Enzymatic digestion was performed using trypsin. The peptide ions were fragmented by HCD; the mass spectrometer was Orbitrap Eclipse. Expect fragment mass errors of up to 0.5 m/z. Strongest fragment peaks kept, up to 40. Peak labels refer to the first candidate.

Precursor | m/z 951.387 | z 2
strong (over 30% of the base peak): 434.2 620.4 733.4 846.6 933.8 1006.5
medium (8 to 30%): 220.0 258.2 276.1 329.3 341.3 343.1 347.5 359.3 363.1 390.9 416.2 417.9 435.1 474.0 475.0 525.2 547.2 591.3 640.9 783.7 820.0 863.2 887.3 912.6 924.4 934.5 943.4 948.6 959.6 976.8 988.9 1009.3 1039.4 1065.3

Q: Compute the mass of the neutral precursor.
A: Neutral mass = 2 × (m/z − 1.00728) = 1900.759 Da.

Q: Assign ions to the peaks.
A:
258.2  y2-H2O
276.1  y2
363.1  b3
434.2  y4
435.1  y4 iso1
620.4  y6
640.9  y11++
733.4  y7
846.6  y8
1006.5  y9
1039.4  b9-NH3

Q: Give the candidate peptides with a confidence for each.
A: {"SDC(cam)SATNC(cam)C(cam)ILGESAEK": "firm"}

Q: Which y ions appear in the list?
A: y2, y4, y6, y7, y8, y9 and y11.

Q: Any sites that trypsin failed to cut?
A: No missed cleavages.

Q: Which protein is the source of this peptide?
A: Terminal uridylyltransferase 4 (Tut4, B2RX14), residues 758 to 774.

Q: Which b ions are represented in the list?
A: b3.